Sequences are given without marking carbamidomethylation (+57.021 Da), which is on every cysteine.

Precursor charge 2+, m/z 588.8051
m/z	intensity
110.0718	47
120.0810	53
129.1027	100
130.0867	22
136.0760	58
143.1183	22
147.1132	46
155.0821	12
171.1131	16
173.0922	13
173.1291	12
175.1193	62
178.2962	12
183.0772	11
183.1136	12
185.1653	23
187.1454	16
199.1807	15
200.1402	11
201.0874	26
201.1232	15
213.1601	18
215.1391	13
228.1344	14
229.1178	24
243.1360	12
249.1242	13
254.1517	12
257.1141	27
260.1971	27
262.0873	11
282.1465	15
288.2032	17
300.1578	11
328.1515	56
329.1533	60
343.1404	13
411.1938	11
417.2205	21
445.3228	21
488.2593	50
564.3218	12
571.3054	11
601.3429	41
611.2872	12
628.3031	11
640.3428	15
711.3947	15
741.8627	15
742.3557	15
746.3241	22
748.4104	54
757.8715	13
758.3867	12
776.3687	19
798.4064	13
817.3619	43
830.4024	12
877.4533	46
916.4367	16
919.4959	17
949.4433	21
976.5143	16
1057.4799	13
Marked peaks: none made
ID: no peptide assigned
Observed mass: 1175.596 Da

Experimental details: The peptides result from digestion with trypsin. Spectra were recorded on Orbitrap Fusion Lumos using HCD fragmentation.